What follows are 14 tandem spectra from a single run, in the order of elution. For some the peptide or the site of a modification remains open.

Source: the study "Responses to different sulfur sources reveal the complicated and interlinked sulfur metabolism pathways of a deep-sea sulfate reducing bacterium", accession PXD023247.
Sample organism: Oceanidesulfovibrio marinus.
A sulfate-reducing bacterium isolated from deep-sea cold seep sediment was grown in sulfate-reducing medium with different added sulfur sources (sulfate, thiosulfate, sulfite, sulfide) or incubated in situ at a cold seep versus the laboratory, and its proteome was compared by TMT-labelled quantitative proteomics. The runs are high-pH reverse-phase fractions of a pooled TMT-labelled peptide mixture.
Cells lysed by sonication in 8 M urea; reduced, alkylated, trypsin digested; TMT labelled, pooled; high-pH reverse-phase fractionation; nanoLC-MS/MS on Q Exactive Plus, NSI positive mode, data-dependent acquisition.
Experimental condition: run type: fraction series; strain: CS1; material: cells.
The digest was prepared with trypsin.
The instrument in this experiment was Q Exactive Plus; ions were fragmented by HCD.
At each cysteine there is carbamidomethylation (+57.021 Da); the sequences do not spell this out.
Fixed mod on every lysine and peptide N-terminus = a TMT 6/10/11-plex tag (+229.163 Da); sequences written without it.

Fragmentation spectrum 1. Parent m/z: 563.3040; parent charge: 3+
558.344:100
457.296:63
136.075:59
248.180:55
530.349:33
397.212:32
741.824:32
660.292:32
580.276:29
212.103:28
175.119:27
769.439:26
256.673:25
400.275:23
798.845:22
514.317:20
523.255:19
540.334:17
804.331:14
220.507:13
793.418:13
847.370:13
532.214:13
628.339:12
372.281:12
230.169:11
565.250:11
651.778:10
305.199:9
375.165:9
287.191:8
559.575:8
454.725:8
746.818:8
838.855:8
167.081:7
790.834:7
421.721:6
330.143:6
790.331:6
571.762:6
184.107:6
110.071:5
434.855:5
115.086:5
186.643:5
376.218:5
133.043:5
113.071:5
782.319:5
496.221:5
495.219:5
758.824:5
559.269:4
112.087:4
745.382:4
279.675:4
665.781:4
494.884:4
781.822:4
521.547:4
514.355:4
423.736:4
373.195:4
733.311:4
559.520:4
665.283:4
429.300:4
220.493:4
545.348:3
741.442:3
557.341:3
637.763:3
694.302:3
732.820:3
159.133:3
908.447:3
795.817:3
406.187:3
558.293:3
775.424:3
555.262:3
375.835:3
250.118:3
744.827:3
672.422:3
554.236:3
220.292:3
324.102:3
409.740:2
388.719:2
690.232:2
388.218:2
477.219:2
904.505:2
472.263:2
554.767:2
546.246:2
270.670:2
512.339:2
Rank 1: RYPEAPPTATAER
Assignment confidence: 80%
Next best: anything else 20%
Observed mass: 1686.890 Da
Fragment assignments:
R-NH3 immonium: 112.087
Y immonium: 136.075
y1: 175.119
tag ion: 230.169
y7++: 373.195
b4++: 388.218
y8++: 421.721
b5++: 423.736
b6++: 472.263
y7: 745.382
b4: 775.424

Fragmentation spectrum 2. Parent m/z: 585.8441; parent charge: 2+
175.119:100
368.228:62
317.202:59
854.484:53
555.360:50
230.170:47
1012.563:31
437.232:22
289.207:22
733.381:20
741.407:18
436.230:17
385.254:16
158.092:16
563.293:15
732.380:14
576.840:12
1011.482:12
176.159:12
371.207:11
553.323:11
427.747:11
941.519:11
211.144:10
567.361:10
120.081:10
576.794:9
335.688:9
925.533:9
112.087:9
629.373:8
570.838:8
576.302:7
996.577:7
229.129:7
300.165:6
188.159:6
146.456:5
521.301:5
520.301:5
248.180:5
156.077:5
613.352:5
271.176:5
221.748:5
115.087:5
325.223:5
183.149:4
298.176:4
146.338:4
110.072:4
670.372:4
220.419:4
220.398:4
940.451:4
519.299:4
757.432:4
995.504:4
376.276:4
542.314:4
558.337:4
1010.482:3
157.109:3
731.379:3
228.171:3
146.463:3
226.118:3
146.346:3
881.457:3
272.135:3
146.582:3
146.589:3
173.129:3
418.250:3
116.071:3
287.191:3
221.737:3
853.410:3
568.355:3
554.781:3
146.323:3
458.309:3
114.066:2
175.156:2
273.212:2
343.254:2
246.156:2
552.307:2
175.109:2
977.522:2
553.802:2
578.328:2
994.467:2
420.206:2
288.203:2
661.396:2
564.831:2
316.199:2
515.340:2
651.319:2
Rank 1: SPQAGALAAR
Assignment confidence: 99%
Next best: none
Mods: only the fixed ones; Cleavages seen: 9 of 9; Protein match: Acetolactate synthase (ilvB, A0ABX6NKT4); Protein's organism: Oceanidesulfovibrio marinus; Observed mass: 1169.674 Da; Stretches of unproven order: none
Fragment assignments:
R-NH3 immonium: 112.087
y1-H2O: 157.109
y1-NH3: 158.092
y1: 175.119
y2-NH3: 229.129
tag ion: 230.170
y2: 246.156
a1: 289.207
y3-NH3: 300.165
b1: 317.202
y9++: 427.747
b3: 542.314
y6: 558.337
precursor-H2O++: 576.840
b4: 613.352
y7: 629.373
b5: 670.372
b6: 741.407
y8: 757.432
b7: 854.484
b8: 925.533
b9: 996.577

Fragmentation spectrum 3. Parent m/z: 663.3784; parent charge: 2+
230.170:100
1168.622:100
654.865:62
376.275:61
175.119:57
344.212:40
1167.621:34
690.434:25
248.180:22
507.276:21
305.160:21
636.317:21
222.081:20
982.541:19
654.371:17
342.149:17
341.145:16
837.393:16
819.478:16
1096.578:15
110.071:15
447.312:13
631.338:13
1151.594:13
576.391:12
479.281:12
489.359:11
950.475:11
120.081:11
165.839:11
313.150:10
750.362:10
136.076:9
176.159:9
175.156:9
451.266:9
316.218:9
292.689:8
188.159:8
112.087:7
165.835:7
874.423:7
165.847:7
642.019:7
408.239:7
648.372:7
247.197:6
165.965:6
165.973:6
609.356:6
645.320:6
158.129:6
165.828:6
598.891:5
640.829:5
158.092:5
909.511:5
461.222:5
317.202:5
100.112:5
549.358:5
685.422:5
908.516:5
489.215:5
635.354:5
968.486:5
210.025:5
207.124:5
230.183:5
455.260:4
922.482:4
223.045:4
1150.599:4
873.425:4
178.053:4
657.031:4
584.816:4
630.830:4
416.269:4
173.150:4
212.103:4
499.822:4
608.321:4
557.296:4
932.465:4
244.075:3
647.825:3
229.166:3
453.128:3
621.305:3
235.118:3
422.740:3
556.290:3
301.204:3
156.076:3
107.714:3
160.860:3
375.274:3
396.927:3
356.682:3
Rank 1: NYENSLK
Assignment confidence: 99%
Next best: none
Mods: only the fixed ones; Cleavages seen: 6 of 6; Observed mass: 1324.742 Da; Stretches of unproven order: none
Fragment assignments:
Y immonium: 136.076
tag ion: 230.170
a1: 316.218
b1: 344.212
y1: 376.275
a2: 479.281
y2: 489.359
b2: 507.276
y3: 576.391
a3: 608.321
b3: 636.317
precursor-H2O++: 654.371
precursor-NH3++: 654.865
y4: 690.434
b4: 750.362
y5: 819.478
b5: 837.393
a6: 922.482
b6-H2O: 932.465
b6: 950.475
y6: 982.541

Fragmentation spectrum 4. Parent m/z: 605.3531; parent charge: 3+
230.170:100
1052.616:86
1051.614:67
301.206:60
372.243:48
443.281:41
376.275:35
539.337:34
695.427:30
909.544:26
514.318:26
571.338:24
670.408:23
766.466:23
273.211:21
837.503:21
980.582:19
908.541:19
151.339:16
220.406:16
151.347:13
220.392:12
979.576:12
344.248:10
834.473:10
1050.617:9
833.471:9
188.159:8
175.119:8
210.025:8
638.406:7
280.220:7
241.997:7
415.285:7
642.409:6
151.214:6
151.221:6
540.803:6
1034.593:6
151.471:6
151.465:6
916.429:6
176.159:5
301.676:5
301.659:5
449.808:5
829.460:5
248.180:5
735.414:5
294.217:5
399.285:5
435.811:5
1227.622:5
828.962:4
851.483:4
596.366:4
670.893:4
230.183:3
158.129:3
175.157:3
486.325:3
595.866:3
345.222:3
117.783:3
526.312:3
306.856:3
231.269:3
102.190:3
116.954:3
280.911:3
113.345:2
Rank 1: KPLTPSEEEVAR
Assignment confidence: 90%
Next best: none
Mods: only the fixed ones; Cleavages seen: 6 of 11; Protein match: Ribosomal RNA small subunit methyltransferase H (rsmH, A0ABX6NKR9); Protein's organism: Oceanidesulfovibrio marinus; Observed mass: 1813.037 Da; Stretches of unproven order: P2-L3, P5-E8, V10-A11
Fragment assignments:
y1: 175.119
tag ion: 230.170
b1++: 294.217
y3: 345.222
b3++: 399.285
b4++: 449.808
b8++: 670.893
b9++: 735.414
y8: 916.429
y11: 1227.622
Probably mixed in: AAAAGVYK, charge 2, m/z 604.87; its peaks: b2 372.243, y1 376.275, b3 443.281, b4 514.318, y2 539.337, b5 571.338, y3 638.406, b6 670.408, y4 695.427, y5 766.466, b7 833.471, y6 837.503, y7 908.541

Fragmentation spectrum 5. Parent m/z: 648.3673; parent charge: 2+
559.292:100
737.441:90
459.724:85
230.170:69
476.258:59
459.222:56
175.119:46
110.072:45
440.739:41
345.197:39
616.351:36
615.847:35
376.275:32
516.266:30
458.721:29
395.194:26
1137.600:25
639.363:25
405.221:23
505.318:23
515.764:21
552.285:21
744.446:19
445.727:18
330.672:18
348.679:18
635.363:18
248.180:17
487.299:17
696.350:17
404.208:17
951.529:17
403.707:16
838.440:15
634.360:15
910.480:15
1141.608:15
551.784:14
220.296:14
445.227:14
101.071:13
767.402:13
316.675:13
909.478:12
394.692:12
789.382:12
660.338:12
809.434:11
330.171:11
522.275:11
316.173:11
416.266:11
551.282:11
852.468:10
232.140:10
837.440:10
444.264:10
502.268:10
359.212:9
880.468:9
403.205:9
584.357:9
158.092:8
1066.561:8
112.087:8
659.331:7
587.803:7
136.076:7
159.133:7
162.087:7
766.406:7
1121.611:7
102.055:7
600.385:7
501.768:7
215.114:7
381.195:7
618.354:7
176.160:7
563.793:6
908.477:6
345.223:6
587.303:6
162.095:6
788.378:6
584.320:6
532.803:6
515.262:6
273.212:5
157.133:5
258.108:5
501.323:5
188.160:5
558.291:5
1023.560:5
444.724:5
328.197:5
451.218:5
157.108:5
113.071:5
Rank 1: DVDHLAALGR
Assignment confidence: 99%
Next best: none
Mods: only the fixed ones; Cleavages seen: 9 of 9; Observed mass: 1294.720 Da; Stretches of unproven order: none
Fragment assignments:
H immonium: 110.072
R-NH3 immonium: 112.087
y1-H2O: 157.108
y1-NH3: 158.092
y1: 175.119
y2-NH3: 215.114
tag ion: 230.170
y2: 232.140
y3-NH3: 328.197
b1: 345.197
y3: 345.223
b5++: 405.221
y4: 416.266
b6++: 440.739
b2: 444.264
b7++: 476.258
y5: 487.299
b8++: 532.803
b3: 559.292
y6: 600.385
precursor-H2O++: 639.363
b4: 696.350
y7: 737.441
b5: 809.434
y8: 852.468
b6: 880.468
y9: 951.529
b9: 1121.611

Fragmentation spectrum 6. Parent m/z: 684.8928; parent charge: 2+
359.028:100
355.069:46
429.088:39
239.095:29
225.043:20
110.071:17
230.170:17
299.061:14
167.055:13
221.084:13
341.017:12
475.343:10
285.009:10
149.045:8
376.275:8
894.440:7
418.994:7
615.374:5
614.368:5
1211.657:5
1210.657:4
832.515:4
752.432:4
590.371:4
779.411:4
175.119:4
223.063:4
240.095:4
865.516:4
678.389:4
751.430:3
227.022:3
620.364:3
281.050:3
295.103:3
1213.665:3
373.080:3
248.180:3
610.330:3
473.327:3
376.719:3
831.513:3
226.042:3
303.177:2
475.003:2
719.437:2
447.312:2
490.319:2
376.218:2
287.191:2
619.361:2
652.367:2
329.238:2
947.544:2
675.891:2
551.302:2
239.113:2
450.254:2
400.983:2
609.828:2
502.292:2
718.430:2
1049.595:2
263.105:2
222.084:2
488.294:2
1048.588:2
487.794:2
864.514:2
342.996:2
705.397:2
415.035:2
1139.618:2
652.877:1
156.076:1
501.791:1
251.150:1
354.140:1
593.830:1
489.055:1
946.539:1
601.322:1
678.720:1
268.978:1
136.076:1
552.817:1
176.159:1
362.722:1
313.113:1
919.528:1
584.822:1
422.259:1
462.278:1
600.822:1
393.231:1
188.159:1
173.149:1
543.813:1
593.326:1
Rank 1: GYTLDDVK
Assignment confidence: 90%
Next best: none
Mods: only the fixed ones; Cleavages seen: 7 of 7; Observed mass: 1367.771 Da; Stretches of unproven order: none
Fragment assignments:
Y immonium: 136.076
tag ion: 230.170
b1: 287.191
y1: 376.275
a2: 422.259
b2: 450.254
y2: 475.343
b3: 551.302
y3: 590.371
precursor-H2O++: 675.891
y4: 705.397
b5: 779.411
b6: 894.440
y6: 919.528

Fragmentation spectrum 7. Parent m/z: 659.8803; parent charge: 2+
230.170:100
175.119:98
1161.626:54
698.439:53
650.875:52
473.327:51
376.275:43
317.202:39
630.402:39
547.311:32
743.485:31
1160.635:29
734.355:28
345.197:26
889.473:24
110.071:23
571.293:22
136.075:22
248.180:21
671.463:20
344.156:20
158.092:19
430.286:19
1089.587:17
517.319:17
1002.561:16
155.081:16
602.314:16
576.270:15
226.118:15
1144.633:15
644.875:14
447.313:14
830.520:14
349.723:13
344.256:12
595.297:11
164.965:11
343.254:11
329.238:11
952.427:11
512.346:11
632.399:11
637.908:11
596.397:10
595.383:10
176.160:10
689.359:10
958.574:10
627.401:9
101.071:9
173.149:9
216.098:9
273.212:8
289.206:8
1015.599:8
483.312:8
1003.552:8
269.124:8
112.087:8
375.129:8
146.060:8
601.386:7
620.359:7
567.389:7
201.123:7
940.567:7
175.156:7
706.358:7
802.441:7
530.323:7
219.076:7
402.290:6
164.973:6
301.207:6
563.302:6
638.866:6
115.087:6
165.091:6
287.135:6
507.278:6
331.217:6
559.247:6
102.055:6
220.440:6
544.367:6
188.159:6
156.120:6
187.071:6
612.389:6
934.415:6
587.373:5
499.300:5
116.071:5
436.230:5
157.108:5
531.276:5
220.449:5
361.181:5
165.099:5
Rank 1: SLSLLSQGER
Assignment confidence: 99%
Next best: none
Mods: only the fixed ones; Cleavages seen: 9 of 9; Protein match: HEAT repeat domain-containing protein (DQK91_12870, A0A6P1ZFV3); Protein's organism: Oceanidesulfovibrio marinus; Observed mass: 1317.746 Da; Stretches of unproven order: none
Fragment assignments:
Q immonium: 101.071
E immonium: 102.055
R-NH3 immonium: 112.087
y1-H2O: 157.108
y1-NH3: 158.092
y1: 175.119
tag ion: 230.170
y2-NH3: 287.135
a1: 289.206
b1: 317.202
y3-NH3: 344.156
y3: 361.181
a2: 402.290
b2: 430.286
b3: 517.319
y5-NH3: 559.247
y5: 576.270
b4-H2O: 612.389
b4: 630.402
precursor-H2O++: 650.875
y6: 689.359
b5: 743.485
y7: 802.441
b6: 830.520
y8: 889.473
b7-H2O: 940.567
b7: 958.574
y9: 1002.561
b8: 1015.599
b9: 1144.633

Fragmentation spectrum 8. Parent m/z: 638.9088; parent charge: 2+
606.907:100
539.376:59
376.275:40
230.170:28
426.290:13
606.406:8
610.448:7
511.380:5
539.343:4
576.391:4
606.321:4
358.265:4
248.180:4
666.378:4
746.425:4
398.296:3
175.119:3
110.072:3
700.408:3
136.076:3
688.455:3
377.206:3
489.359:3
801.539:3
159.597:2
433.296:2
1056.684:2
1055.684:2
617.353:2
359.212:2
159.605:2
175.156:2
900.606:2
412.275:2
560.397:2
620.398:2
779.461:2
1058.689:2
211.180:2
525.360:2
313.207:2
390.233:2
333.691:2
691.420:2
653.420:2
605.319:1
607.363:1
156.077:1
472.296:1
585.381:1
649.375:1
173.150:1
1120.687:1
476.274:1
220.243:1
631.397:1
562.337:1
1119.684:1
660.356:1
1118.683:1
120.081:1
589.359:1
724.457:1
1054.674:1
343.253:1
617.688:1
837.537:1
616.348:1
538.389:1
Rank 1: M[Oxidation]VIQALK
Assignment confidence: 90%
Next best: none
Mods: oxidation on M1; Cleavages seen: 6 of 6; Protein match: Dehydrogenase (E8L03_11100, A0ABX6NL14); Protein's organism: Oceanidesulfovibrio marinus; Observed mass: 1275.803 Da; Stretches of unproven order: none
Fragment assignments:
tag ion: 230.170
y1-H2O: 358.265
y1: 376.275
b1: 377.206
b2-CH4SO: 412.275
b2: 476.274
y2: 489.359
b3-CH4SO: 525.360
y3: 560.397
b3: 589.359
precursor-CH4SO++: 606.907
b4-CH4SO: 653.420
y4: 688.455
b5-CH4SO: 724.457
y5: 801.539
b6-CH4SO: 837.537
y6: 900.606

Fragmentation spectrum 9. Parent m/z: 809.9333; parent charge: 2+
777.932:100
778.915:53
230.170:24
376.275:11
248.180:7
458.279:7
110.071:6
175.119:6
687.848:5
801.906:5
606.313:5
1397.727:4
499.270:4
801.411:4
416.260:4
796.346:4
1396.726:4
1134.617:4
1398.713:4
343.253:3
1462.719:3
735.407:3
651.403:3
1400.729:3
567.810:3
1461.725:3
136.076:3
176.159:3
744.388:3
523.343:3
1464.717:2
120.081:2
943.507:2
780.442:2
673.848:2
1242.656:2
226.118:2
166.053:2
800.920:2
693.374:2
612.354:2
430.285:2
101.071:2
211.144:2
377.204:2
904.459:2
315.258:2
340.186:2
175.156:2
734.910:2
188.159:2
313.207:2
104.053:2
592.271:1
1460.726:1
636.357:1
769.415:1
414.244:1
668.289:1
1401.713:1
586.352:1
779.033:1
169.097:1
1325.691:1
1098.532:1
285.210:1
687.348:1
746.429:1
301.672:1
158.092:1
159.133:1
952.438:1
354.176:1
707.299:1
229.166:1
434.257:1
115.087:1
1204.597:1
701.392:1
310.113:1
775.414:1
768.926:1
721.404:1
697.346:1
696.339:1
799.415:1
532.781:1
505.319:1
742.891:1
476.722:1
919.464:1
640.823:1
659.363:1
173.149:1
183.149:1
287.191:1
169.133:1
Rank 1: M[Oxidation]GELYEQFK
Assignment confidence: 90%
Next best: none
Mods: oxidation on M1; Cleavages seen: 6 of 8; Observed mass: 1617.852 Da; Stretches of unproven order: G2-L4
Fragment assignments:
Q immonium: 101.071
M immonium: 104.053
F immonium: 120.081
Y immonium: 136.076
tag ion: 230.170
y1: 376.275
b1: 377.204
b3-CH4SO: 499.270
y2: 523.343
b4-CH4SO: 612.354
y3: 651.403
b5-CH4SO: 775.414
precursor-CH4SO++: 777.932
y4: 780.442
precursor-H2O++: 800.920
precursor-NH3++: 801.411
precursor-NH3++ isotope: 801.906
b6-CH4SO: 904.459
y5: 943.507
y8: 1242.656

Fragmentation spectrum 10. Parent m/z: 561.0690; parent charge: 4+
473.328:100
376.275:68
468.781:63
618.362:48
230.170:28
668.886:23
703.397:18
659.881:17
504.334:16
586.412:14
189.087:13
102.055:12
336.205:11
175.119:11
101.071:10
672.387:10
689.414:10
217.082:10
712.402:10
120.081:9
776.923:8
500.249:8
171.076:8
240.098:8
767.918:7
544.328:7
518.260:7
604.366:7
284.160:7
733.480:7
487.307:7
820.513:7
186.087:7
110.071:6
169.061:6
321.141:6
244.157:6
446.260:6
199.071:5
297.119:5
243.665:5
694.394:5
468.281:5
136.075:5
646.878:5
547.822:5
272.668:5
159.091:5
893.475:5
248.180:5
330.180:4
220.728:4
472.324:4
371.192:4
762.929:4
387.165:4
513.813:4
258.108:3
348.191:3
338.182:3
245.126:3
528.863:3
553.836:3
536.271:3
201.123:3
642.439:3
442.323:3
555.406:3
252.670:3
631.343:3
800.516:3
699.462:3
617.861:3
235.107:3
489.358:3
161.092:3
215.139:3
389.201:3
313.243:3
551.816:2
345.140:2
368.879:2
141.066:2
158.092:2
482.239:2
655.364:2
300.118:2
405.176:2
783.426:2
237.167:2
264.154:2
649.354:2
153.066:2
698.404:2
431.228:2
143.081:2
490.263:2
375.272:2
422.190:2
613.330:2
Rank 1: KFSDWITSEQGQK
Assignment confidence: 99%
Next best: none
Mods: only the fixed ones; Cleavages seen: 7 of 12; Protein match: Tungsten ABC transporter substrate-binding protein (DQK91_04890, A0A6P1ZKL6); Protein's organism: Oceanidesulfovibrio marinus; Observed mass: 2240.247 Da; Stretches of unproven order: K1-D4, W5-I6, Q10-G11
Fragment assignments:
Q immonium: 101.071
E immonium: 102.055
F immonium: 120.081
internal-QG-CO: 158.092
W immonium: 159.091
internal-TS-CO: 161.092
internal-TS-H2O: 171.076
internal-QG: 186.087
internal-TS: 189.087
internal-SE-H2O: 199.071
internal-IT: 215.139
internal-SE: 217.082
tag ion: 230.170
internal-FS: 235.107
internal-EQ-H2O: 240.098
y2-NH3++: 244.157
y2++: 252.670
internal-EQ: 258.108
y3-NH3++: 272.668
internal-SEQ: 345.140
y1: 376.275
b4++: 468.781
y2-NH3: 487.307
y2: 504.334
y3-NH3: 544.328
b6++: 618.362
b7-H2O++: 659.881
b7++: 668.886
y4-NH3: 672.387
y4: 689.414
b8-H2O++: 703.397
b8++: 712.402
b9-H2O++: 767.918
b9++: 776.923

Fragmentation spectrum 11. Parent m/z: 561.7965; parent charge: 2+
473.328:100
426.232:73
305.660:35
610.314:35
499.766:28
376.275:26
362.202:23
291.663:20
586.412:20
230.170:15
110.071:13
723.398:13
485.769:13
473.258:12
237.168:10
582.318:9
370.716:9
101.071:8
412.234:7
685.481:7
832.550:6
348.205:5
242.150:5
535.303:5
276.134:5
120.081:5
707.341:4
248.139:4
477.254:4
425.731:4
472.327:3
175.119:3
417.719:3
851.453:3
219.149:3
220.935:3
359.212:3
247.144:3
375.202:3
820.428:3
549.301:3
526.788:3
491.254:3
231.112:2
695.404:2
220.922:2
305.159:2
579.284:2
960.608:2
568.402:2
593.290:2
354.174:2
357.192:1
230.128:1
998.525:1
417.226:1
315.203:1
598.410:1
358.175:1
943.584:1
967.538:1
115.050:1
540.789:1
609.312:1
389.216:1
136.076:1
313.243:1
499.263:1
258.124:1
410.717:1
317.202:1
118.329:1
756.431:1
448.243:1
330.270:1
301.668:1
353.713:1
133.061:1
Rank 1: M[Oxidation]AMQLLGGG
Assignment confidence: 85%
Next best: anything else 15%
Mods: oxidation on M1; Cleavages seen: 5 of 8; Protein match: Flagellin (DQK91_00320, A0A6P1ZKT9); Protein's organism: Oceanidesulfovibrio marinus; Observed mass: 1121.578 Da; Stretches of unproven order: M1-A2, L6-G7
Fragment assignments:
Q immonium: 101.071
y2-H2O: 115.050
y2: 133.061
tag ion: 230.170
b2: 448.243
b3: 579.284
b4: 707.341
b5-CH4SO: 756.431
b5: 820.428

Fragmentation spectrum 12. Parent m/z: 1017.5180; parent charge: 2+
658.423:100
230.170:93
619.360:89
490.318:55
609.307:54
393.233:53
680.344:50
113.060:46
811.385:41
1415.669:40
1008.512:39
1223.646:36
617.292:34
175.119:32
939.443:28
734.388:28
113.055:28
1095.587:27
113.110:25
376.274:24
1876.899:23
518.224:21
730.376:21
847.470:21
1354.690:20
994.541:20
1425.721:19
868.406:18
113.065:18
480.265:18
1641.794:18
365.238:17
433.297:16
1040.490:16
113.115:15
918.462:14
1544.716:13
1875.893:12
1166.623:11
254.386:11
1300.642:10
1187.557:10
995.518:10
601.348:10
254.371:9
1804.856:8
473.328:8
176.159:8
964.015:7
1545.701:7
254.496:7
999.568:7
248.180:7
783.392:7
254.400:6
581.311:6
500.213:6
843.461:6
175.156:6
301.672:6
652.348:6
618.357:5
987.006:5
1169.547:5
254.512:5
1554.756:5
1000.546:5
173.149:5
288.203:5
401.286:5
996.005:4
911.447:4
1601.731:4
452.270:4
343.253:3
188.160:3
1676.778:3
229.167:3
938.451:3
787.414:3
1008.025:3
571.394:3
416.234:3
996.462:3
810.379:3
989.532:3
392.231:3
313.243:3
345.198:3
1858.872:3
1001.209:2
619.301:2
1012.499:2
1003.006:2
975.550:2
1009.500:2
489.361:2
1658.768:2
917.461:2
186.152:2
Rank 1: YSEAMGATFLDEGGK
Assignment confidence: 99%
Next best: none
Mods: only the fixed ones; Cleavages seen: 14 of 14; Protein match: Proline--tRNA ligase (proS, A0A6P1ZGF5); Protein's organism: Oceanidesulfovibrio marinus; Observed mass: 2033.021 Da; Stretches of unproven order: none
Fragment assignments:
tag ion: 230.170
a1: 365.238
y1: 376.274
b1: 393.233
y2: 433.297
a2: 452.270
b2: 480.265
y3: 490.318
a3: 581.311
y4-H2O: 601.348
b3: 609.307
y4: 619.360
a4: 652.348
b4: 680.344
y5: 734.388
a5: 783.392
b5: 811.385
y6: 847.470
b6: 868.406
a7: 911.447
b7: 939.443
y7: 994.541
precursor-H2O++: 1008.512
a8: 1012.499
b8: 1040.490
y8: 1095.587
y9: 1166.623
b9-H2O: 1169.547
b9: 1187.557
y10: 1223.646
b10: 1300.642
y11: 1354.690
b11: 1415.669
y12: 1425.721
b12: 1544.716
y13: 1554.756
b13: 1601.731
y14: 1641.794
b14: 1658.768

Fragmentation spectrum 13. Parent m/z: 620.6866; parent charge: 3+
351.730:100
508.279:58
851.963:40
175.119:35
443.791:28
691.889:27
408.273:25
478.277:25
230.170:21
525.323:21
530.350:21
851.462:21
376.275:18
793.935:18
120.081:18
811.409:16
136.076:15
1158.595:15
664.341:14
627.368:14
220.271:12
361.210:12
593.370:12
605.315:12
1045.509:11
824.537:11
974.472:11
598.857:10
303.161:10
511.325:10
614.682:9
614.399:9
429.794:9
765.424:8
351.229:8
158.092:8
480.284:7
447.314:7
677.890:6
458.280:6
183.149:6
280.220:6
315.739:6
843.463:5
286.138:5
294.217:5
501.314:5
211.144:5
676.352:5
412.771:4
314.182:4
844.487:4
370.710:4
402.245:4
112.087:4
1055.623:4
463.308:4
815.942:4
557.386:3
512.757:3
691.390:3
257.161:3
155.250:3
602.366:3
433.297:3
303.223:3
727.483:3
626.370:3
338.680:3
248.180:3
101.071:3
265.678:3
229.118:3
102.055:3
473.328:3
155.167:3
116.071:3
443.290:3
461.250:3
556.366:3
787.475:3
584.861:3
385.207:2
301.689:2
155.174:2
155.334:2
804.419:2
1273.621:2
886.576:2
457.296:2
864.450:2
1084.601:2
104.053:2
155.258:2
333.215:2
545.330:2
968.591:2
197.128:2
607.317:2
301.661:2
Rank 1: KDLAYFGEFGVR
Assignment confidence: 99%
Next best: none
Mods: only the fixed ones; Cleavages seen: 11 of 11; Protein match: Redox-sensing transcriptional repressor Rex (rex, A0A6P1ZL15); Protein's organism: Oceanidesulfovibrio marinus; Observed mass: 1859.038 Da; Stretches of unproven order: none
Fragment assignments:
E immonium: 102.055
R-NH3 immonium: 112.087
F immonium: 120.081
Y immonium: 136.076
y1-NH3: 158.092
y1: 175.119
internal-DL: 229.118
tag ion: 230.170
y2-NH3: 257.161
b1++: 294.217
y3-NH3: 314.182
b2++: 351.730
b3++: 408.273
b4++: 443.791
y4-NH3: 461.250
y4: 478.277
b5++: 525.323
b6++: 598.857
y5: 607.317
precursor-H2O+++: 614.682
b7++: 627.368
y6: 664.341
b8++: 691.889
b9++: 765.424
b10++: 793.935
y7: 811.409
b11++: 843.463
b4: 886.576
y8: 974.472
y9: 1045.509
y10: 1158.595
y11: 1273.621

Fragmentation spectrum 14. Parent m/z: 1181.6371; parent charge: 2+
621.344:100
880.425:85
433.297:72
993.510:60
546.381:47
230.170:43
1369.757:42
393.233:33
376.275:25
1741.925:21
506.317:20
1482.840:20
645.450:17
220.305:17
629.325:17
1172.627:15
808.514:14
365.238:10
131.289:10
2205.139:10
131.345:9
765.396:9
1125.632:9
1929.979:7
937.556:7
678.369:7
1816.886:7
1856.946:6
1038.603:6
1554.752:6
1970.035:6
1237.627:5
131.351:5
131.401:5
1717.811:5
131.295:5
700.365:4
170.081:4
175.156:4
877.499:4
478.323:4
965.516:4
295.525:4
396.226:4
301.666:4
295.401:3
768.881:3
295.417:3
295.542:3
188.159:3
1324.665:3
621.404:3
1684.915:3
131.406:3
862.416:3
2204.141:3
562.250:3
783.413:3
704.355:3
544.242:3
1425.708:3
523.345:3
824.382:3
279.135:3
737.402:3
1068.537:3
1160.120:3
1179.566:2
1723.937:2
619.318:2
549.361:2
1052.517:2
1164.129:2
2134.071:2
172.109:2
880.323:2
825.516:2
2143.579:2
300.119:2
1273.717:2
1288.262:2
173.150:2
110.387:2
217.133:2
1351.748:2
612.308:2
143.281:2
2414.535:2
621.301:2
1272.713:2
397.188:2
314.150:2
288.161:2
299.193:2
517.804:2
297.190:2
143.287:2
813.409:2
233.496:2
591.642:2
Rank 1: YLDGSDLPFSTEYVIGK
Assignment confidence: 99%
Next best: none
Mods: only the fixed ones; Cleavages seen: 16 of 16; Protein match: Molybdate ABC transporter substrate-binding protein (modA, A0A6P1ZBT7); Protein's organism: Oceanidesulfovibrio marinus; Observed mass: 2361.260 Da; Stretches of unproven order: none
Fragment assignments:
tag ion: 230.170
a1: 365.238
y1: 376.275
b1: 393.233
y2: 433.297
a2: 478.323
b2: 506.317
y3: 546.381
internal-PFSTE: 562.250
b3: 621.344
y4: 645.450
b4: 678.369
a5: 737.402
b5: 765.396
y5: 808.514
b6-H2O: 862.416
b6: 880.425
y6: 937.556
a7: 965.516
b7: 993.510
y7: 1038.603
y8: 1125.632
precursor-H2O++: 1172.627
b9: 1237.627
y9: 1272.713
y9 isotope: 1273.717
b10: 1324.665
y10-H2O: 1351.748
y10: 1369.757
b11: 1425.708
y11: 1482.840
b12: 1554.752
b13: 1717.811
y14: 1741.925
b14: 1816.886
y15: 1856.946
b15: 1929.979
y16: 1970.035